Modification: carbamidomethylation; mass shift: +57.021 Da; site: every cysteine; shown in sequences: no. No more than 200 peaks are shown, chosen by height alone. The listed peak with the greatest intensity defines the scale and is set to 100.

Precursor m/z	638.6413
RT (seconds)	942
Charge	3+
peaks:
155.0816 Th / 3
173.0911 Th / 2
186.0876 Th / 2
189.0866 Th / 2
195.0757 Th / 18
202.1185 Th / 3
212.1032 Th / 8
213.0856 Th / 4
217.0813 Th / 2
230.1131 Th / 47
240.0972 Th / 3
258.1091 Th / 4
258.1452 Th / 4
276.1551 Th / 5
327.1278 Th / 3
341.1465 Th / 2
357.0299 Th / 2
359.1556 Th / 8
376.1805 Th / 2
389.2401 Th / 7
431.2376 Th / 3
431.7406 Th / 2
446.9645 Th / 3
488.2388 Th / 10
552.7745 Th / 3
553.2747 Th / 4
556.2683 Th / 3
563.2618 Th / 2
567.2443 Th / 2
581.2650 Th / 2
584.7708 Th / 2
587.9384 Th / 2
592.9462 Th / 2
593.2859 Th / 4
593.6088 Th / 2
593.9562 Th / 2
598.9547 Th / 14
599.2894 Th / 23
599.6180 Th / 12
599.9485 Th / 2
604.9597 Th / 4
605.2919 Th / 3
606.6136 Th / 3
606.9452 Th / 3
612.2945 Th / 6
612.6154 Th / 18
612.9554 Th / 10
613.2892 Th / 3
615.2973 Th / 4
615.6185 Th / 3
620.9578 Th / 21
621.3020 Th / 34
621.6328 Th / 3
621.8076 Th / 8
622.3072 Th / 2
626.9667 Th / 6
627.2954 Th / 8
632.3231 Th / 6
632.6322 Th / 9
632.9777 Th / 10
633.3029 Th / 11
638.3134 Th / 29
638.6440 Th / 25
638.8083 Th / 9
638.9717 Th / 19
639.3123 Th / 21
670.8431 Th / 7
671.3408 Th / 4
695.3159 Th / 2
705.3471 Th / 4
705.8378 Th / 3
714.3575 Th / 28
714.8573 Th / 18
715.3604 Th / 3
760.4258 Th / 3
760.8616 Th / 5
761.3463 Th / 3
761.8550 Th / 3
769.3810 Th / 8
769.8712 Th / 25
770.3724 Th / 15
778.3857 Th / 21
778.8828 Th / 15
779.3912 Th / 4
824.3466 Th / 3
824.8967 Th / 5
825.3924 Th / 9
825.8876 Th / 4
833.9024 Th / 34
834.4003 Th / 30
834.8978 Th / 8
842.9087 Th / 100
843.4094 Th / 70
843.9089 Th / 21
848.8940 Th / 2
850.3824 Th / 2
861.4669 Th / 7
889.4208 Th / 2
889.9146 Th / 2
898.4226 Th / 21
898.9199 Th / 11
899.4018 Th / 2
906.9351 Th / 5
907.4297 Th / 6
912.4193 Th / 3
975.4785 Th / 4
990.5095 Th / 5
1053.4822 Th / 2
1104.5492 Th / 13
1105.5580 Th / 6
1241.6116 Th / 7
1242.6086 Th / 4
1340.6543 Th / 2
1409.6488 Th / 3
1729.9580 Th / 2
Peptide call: TQEQSVHNETKNELEK
ID confidence: 99%
Mods: none | Chemical formula: C78H128N24O32 | Theoretical neutral mass: 1912.9126 Da | Bonds covered: 13 of 15 | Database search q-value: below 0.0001 | Organism: Cricetulus griseus | Measured neutral mass: 1912.902 Da | Stretches of unproven order: N12-E13, E15-K16
Interpreted peaks:
ion	m/z
a(2)	202.1185
b(2)-H2O	212.1032
b(2)-NH3	213.0856
b(2)	230.1131
internal-QE-H2O	240.0972
internal-QE	258.1091
y(2)-H2O	258.1452
y(2)	276.1551
b(3)-H2O	341.1465
b(3)	359.1556
y(3)	389.2401
y(7)^2	431.2376
y(7)^2+i	431.7406
y(9)^2	552.7745
y(9)^2+i	553.2747
y(15)^3	604.9597
y(15)^3+i	605.2919
y(5)-NH3	615.2973
y(10)^2	621.3020
y(10)^2+i	621.8076
y(10)^2+2i	622.3072
y(5)	632.3231
precursor^3	638.6440
y(11)^2	670.8431
y(11)^2+i	671.3408
y(12)-H2O^2	705.3471
y(12)-NH3^2	705.8378
y(12)^2	714.3575
y(12)^2+i	714.8573
y(12)^2+2i	715.3604
y(6)	760.4258
y(13)-H2O^2	769.3810
y(13)-NH3^2	769.8712
y(13)-NH3^2+i	770.3724
y(13)^2	778.3857
y(13)^2+i	778.8828
y(13)^2+2i	779.3912
y(14)-H2O^2	833.9024
y(14)-H2O^2+i	834.4003
y(14)-H2O^2+2i	834.8978
y(14)^2	842.9087
y(14)^2+i	843.4094
y(14)^2+2i	843.9089
y(7)	861.4669
y(15)-NH3^2	898.4226
y(15)-NH3^2+i	898.9199
y(15)^2	906.9351
y(15)^2+i	907.4297
y(8)	990.5095
y(9)	1104.5492
y(9)+i	1105.5580
y(10)	1241.6116
y(10)+i	1242.6086

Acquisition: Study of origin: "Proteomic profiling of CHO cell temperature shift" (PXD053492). Species: Cricetulus griseus. The sample: strain: CHO-K1 (monoclonal antibody producing); material: cells; medium: SFM-II; treatment: temperature shift to 31 °C. Proteins were digested with trypsin. Note that the data were acquired on Orbitrap Eclipse with HCD fragmentation.